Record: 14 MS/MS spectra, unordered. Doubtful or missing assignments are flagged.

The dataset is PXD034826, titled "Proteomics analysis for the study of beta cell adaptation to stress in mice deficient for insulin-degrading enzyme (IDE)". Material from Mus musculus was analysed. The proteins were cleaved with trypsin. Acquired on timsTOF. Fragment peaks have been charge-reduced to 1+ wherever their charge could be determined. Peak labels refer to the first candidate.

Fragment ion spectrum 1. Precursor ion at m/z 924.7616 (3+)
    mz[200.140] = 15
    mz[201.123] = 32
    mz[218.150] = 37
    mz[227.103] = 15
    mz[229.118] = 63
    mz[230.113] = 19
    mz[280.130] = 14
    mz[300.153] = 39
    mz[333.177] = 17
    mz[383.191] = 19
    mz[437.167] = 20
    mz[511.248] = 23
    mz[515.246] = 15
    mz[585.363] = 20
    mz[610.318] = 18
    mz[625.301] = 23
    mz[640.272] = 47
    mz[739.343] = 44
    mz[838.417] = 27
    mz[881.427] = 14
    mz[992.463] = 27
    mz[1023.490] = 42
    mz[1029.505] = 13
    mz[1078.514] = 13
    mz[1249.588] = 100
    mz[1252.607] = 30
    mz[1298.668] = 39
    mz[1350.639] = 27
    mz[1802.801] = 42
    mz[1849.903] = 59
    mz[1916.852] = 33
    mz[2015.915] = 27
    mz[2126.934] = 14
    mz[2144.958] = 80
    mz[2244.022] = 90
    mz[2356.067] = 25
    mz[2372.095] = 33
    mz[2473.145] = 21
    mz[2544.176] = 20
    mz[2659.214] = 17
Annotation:
ion	m/z
y2	218.150
y3	333.177
y5	640.272
y6	739.343
y7	838.417
y9	1023.490
y11	1249.588
y11++	625.301
y12	1350.639
y19	2144.958
y20	2244.022
y21	2372.095
y22	2473.145
y23	2544.176
y24	2659.214
b2	229.118
b3	300.153
b9	992.463
y2-H2O	200.140
y19-H2O	2126.934
b4-H2O	383.191
b5-H2O	511.248
b6-H2O	610.318
b18-H2O	1916.852
b19-H2O	2015.915
a2	201.123
int(PE)	227.103
int(TQ)	230.113
Proposed sequence: IDATQVEVNPFGETPEGQVVC(+57.02)FDAK with a sodium ion in place of a proton (+21.982 Da); the site is not settled
How sure: 90%

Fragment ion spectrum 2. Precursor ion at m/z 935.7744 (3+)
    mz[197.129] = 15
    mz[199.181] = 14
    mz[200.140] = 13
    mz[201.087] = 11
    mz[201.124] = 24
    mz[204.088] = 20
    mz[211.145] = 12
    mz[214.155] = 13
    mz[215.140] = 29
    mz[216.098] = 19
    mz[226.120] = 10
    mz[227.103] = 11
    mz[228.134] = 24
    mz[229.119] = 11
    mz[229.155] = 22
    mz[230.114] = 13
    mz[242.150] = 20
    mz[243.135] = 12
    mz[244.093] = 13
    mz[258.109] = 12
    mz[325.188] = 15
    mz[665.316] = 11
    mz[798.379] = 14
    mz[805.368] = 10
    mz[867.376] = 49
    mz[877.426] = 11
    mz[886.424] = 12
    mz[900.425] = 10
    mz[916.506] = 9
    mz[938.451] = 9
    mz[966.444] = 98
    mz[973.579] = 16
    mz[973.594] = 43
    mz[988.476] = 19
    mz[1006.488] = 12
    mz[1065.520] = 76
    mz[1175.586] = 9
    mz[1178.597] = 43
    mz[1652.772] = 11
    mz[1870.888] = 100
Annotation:
ion	m/z
y10	1006.488
b6	665.316
b8	867.376
b9	966.444
b10	1065.520
b11	1178.597
b16	1652.772
b17++	900.425
b18	1870.888
y2-H2O	215.140
y10-H2O	988.476
b4-H2O++	201.087
a9	938.451
int(IS)	201.124
Proposed sequence: GHSHFVSDVVISSDGQFALSGSWDGTL
How sure: 90%
Modifications: none | Precursor mass error: -1.0 ppm | Termini: one end was not made by the enzyme

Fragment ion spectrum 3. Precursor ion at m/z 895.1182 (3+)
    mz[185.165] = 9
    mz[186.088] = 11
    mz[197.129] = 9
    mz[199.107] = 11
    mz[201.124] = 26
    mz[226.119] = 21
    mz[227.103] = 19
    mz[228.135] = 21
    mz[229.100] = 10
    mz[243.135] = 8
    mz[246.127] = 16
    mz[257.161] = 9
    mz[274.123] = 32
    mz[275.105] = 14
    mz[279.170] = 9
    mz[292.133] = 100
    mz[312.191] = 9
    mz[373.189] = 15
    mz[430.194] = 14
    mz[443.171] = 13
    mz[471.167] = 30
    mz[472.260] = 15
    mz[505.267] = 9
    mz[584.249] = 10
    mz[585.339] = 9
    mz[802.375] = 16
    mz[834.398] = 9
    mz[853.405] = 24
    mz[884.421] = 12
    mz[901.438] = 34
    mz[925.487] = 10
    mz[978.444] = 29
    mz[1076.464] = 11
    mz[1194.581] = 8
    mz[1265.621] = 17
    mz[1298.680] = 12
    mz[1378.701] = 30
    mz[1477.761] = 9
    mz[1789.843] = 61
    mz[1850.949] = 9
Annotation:
ion	m/z
y2	292.133
b2	228.135
b4	430.194
b7	802.375
b8	901.438
y2-H2O	274.123
b8-NH3	884.421
int(PQF)	373.189
int(PQFV)	472.260
int(PQFVL)	585.339
Proposed sequence: LNSDPQFVLAQNVGTTHDLLDIC(+57.02)L
How sure: 60%

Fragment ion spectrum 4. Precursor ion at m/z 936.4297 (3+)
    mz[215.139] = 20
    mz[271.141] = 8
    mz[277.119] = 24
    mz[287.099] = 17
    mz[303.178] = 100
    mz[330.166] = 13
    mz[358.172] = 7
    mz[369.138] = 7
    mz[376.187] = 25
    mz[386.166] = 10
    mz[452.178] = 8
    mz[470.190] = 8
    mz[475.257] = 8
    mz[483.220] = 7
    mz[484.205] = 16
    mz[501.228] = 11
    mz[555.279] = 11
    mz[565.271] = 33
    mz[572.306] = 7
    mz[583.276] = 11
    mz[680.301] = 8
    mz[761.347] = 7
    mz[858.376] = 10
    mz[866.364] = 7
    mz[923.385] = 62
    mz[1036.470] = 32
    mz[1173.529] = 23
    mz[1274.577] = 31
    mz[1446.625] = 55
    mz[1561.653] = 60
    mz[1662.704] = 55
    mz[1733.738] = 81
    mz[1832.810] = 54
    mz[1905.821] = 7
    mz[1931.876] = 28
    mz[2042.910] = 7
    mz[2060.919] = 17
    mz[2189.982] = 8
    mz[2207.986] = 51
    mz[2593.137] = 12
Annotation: no assignments
Proposed sequence: none found

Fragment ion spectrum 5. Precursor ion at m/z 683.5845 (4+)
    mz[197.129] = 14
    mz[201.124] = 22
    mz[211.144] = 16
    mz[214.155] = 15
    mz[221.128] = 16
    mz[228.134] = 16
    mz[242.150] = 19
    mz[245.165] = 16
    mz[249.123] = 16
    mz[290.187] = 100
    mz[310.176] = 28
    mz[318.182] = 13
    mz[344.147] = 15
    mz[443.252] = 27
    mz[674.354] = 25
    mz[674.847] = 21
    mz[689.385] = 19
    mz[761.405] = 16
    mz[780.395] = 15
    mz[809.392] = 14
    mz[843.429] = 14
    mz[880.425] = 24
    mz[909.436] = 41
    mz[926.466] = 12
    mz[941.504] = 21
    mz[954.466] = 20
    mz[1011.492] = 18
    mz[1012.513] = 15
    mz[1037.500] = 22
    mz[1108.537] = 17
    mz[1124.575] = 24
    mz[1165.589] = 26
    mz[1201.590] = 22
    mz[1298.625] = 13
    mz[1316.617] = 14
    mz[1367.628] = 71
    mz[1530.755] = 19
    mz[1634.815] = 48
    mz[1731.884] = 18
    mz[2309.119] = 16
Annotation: no assignments
Proposed sequence: not identified

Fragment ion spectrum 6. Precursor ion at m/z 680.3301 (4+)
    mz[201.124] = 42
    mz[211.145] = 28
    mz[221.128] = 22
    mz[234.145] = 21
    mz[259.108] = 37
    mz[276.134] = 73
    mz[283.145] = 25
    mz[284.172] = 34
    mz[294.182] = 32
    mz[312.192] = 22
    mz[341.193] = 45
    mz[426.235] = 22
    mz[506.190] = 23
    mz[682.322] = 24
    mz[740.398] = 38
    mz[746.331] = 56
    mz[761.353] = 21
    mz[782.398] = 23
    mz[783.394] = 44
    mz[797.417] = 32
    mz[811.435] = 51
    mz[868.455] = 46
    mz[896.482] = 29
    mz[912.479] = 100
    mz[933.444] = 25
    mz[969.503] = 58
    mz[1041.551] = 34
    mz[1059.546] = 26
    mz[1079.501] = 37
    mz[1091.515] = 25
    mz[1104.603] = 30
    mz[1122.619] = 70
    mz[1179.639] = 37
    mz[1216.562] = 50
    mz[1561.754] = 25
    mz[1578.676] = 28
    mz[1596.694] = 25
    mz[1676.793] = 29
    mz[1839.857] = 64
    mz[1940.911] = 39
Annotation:
ion	m/z
y2	284.172
y6	740.398
y7	811.435
y8	912.479
y10	1122.619
b2	276.134
b4	506.190
b14	1596.694
y10-H2O	1104.603
b2-NH3	259.108
b14-H2O	1578.676
int(TPL-H2O)	294.182
int(TPL)	312.192
Proposed sequence: FQDDPDGLH(+57.02)QLDGTPLTAEDIVHK
How sure: 20%
Could also be: FQDDPDGLHQLDGTPLTAEDIVH(+57.02)K 5%; FQDDPDGLHQLD(+57.02)GTPLTAEDIVHK 5%; FQDDPD(+57.02)GLHQLDGTPLTAEDIVHK 5%
The site of the modification is ambiguous.

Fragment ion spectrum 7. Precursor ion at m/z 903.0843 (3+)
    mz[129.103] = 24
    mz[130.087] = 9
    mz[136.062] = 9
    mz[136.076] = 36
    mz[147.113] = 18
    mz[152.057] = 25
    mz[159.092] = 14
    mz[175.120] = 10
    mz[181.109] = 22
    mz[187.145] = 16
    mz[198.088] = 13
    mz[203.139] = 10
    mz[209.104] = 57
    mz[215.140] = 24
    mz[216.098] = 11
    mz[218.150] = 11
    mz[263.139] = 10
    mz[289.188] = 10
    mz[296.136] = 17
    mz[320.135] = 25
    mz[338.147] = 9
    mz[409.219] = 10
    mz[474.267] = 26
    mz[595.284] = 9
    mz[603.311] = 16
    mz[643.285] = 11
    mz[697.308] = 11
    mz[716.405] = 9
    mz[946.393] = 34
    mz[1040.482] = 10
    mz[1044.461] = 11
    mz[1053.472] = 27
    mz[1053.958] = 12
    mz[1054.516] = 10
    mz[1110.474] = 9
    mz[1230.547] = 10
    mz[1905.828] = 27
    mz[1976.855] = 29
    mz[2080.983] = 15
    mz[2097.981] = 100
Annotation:
ion	m/z
y2	203.139
b3	296.136
b4	409.219
b6	697.308
b17	1905.828
b18	1976.855
b20++	1110.474
Proposed sequence: SAHLC(+57.02)QPEGIHIC(+57.02)DGTEAENTAILA
How sure: 90%
Modifications: carbamidomethylation on C5 and carbamidomethylation on C13 | Precursor mass error: -2.5 ppm | Termini: one end was not made by the enzyme

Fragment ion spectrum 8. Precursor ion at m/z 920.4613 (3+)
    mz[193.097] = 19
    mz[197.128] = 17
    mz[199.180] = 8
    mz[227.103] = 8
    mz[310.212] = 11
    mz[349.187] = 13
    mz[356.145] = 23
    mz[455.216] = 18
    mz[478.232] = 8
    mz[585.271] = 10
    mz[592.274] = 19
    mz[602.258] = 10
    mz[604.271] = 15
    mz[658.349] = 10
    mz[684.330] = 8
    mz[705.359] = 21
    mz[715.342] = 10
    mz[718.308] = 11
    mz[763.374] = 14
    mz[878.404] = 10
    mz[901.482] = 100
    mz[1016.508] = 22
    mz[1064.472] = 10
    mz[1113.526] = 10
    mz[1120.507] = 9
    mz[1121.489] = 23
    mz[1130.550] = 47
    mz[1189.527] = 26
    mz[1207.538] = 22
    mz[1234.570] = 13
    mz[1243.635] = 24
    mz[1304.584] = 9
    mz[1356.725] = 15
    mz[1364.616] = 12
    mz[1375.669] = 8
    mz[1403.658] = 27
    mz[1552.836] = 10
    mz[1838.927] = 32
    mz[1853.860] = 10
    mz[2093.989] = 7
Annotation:
ion	m/z
y5	592.274
y6	705.359
y8	901.482
y9	1016.508
y10	1130.550
y11	1243.635
y12	1356.725
y14	1552.836
b2	349.187
b3	478.232
b5	763.374
b6	878.404
b8	1120.507
b9	1207.538
b9++	604.271
b10	1304.584
b11	1403.658
y10-NH3	1113.526
b9-H2O	1189.527
a1	193.097
a11	1375.669
int(PV)	197.128
int(PVL)	310.212
int(PVLC(+57.02)D)	585.271
Proposed sequence: (+57.02)-YKEWVDQNSPVLLNDPVLC(+57.02)DVAK
How sure: 45%
Could also be: YK(+57.02)EWVDQNSPVLLNDPVLC(+57.02)DVAK 25%
The site of the modification is ambiguous.

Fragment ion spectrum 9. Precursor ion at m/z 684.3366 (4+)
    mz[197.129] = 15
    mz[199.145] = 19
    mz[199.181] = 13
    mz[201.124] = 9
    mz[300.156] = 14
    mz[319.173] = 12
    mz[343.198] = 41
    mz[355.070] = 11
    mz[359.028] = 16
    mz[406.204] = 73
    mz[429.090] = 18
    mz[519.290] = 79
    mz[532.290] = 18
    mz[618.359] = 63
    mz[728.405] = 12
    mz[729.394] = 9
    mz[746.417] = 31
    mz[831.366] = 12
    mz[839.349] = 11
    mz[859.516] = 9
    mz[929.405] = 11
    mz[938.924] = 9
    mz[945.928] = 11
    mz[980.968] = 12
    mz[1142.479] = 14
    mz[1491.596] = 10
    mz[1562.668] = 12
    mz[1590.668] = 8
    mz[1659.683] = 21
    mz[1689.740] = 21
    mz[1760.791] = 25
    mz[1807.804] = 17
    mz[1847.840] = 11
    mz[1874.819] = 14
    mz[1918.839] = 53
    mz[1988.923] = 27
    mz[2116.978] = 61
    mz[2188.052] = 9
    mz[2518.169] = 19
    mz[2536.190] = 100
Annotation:
ion	m/z
y3	319.173
y4	406.204
y5	519.290
y6	618.359
y7	746.417
y23	2536.190
b2	199.145
b15	1689.740
b18	1988.923
b19	2116.978
y7-H2O	728.405
y7-NH3	729.394
y23-H2O	2518.169
int(SL)	201.124
Proposed sequence: VVGGQEATPNTWPWQVSLQVLSSGR + a calcium ion in place of two protons (+37.947 Da) (site open)
How sure: 40%

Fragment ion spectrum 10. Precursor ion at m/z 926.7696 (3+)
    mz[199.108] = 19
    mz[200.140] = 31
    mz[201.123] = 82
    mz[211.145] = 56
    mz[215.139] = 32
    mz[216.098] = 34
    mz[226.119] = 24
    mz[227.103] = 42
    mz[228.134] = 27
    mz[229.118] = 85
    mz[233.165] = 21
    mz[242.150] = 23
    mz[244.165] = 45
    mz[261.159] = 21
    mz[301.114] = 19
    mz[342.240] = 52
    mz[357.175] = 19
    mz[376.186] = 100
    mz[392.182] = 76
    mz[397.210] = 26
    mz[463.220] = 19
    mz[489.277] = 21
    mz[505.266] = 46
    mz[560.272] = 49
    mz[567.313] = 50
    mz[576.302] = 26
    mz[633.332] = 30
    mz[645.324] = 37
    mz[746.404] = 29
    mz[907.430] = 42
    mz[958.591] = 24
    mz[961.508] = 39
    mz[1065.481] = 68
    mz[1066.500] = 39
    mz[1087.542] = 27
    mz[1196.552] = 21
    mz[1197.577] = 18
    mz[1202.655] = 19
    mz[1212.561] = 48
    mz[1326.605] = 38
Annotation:
ion	m/z
y2	244.165
y8	907.430
y10	1065.481
y11	1212.561
y12	1326.605
b2	229.118
b3	376.186
b4	489.277
a2	201.123
Proposed sequence: DLFLQGAYDTISQNFGTC(+57.02)Q(+0.98)SLSSPK
How sure: 80%

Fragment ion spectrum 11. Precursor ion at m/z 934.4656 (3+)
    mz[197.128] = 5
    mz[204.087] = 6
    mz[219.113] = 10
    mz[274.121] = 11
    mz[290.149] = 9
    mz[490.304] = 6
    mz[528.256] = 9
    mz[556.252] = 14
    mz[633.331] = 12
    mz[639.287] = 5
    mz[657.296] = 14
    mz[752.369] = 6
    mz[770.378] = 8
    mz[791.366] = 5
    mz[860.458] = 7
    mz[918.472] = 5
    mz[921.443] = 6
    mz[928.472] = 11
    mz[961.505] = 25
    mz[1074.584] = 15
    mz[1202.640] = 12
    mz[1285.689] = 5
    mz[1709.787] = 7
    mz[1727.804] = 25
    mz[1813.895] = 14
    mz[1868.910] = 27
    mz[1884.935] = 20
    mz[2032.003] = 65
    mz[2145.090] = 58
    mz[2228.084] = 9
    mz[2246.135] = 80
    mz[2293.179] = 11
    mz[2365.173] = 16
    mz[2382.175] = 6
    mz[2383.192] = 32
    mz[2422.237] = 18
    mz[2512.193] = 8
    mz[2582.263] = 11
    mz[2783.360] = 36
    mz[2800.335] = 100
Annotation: no assignments
Proposed sequence: unassigned

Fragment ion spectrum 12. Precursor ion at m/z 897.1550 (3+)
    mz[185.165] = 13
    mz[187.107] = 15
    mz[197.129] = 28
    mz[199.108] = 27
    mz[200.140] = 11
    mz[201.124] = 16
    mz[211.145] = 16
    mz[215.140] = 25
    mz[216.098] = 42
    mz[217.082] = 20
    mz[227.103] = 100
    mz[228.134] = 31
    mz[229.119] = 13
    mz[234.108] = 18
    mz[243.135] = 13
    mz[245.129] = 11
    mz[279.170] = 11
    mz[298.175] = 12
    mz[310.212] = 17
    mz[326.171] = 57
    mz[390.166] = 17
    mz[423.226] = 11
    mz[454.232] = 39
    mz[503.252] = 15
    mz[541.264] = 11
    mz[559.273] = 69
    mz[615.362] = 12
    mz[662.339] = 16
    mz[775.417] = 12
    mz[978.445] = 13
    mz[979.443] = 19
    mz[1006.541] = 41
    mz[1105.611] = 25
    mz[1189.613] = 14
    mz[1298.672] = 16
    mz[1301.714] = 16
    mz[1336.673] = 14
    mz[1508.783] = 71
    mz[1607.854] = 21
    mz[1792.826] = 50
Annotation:
ion	m/z
y2	234.108
y5	559.273
b2	215.140
b14	1607.854
y2-H2O	216.098
y2-NH3	217.082
y5-H2O	541.264
b2-H2O	197.129
b3-H2O	310.212
b20-H2O++	1105.611
int(VPE)	326.171
int(PEY)	390.166
int(PVPE)	423.226
int(PEVQ)	454.232
int(LPEY)	503.252
int(PPHAVI)	615.362
Proposed sequence: LTLPEYLPPHAVIYIDVPVPEVQS
How sure: 60%

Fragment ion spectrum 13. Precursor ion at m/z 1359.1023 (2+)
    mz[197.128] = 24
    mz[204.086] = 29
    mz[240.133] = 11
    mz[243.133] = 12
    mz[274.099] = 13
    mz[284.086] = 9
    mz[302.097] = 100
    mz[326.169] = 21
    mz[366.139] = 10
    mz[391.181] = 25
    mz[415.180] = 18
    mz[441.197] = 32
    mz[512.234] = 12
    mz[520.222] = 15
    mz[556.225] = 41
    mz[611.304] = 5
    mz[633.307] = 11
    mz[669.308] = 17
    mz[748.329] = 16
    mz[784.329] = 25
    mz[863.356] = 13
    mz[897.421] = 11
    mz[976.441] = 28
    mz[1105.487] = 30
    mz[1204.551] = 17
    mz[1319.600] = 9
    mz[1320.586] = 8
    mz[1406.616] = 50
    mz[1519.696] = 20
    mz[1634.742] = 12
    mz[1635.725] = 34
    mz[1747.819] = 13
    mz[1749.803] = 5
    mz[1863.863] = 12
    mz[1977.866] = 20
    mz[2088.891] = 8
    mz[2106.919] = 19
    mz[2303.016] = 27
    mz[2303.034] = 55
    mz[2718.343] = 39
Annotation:
ion	m/z
y3	391.181
y4	520.222
y5	633.307
y6	748.329
y7	863.356
y8	976.441
y9	1105.487
y10	1204.551
y11	1319.600
y12	1406.616
y13	1519.696
y14	1634.742
y15	1747.819
y17	1977.866
y18	2106.919
y20	2303.034
b3	302.097
b4	415.180
b5	512.234
b6	611.304
y18-H2O	2088.891
b3-H2O	284.086
a3	274.099
int(PV)	197.128
int(EL)	243.133
int(PVE)	326.169
int(PVED)	441.197
int(PVEDD)	556.225
int(PVEDDI)	669.308
Proposed sequence: DGELPVEDDIDLSDVELDDLEKDE
How sure: 99%
Modifications: none | Precursor mass error: -2.7 ppm | Termini: one end was not made by the enzyme

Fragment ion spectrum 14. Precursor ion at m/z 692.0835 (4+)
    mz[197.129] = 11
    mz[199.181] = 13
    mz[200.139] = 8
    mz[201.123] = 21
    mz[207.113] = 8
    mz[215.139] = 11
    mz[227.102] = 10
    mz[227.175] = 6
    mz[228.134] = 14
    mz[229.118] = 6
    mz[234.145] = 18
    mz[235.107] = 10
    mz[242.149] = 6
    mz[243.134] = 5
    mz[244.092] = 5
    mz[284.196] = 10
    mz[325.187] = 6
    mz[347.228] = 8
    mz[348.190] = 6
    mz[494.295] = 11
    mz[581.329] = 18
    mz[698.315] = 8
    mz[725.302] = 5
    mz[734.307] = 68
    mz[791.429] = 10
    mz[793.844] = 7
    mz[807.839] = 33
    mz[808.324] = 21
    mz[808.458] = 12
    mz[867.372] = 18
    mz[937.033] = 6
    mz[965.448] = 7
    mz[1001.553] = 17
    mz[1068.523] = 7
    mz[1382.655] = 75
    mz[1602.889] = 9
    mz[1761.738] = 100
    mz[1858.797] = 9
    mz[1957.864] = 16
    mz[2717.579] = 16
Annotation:
ion	m/z
y2	234.145
y3	347.228
y4	494.295
y5	581.329
y7	808.458
b16	1761.738
b17	1858.797
b18	1957.864
y7-NH3	791.429
int(PVQ)	325.187
int(FSI)	348.190
Proposed sequence: SGSLEFSIPGQPNDFFPVQVSFISK + a calcium ion in place of two protons (+37.947 Da) (site open)
How sure: 40%